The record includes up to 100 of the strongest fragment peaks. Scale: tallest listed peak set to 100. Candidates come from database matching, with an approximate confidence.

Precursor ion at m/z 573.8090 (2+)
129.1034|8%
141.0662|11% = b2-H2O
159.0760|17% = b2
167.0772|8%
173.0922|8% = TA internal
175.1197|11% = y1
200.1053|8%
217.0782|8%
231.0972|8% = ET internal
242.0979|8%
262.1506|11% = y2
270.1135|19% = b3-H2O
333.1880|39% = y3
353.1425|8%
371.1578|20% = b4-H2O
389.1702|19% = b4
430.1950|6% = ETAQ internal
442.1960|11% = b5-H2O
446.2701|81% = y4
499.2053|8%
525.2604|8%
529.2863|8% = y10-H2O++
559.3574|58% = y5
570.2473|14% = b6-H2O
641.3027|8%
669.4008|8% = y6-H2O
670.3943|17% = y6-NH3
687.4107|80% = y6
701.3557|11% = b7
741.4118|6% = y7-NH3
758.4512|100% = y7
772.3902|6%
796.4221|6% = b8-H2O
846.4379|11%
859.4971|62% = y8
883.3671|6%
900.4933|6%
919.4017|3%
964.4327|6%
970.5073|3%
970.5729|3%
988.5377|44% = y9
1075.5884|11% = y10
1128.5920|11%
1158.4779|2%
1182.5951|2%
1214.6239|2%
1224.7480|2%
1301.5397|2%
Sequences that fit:
* ASETAQIIASR: 0.99
Modifications: none
Formula: C47H83N15O18
Monoisotopic mass: 1145.6041 Da
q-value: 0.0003
Order not fixed by the main ion series: none

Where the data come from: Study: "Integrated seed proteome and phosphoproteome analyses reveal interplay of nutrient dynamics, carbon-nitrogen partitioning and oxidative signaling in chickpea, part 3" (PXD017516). Species: Cicer arietinum. Phosphoproteome study of chickpea seeds across three sequential developmental phases (nutrient synthesis, accumulation and utilization), spanning the photoheterotrophic developing seed to mature and germinating seeds. TiO2-enriched phosphopeptides from each phase were analysed in triplicate. For digestion, trypsin was used. Instrument | TripleTOF 6600.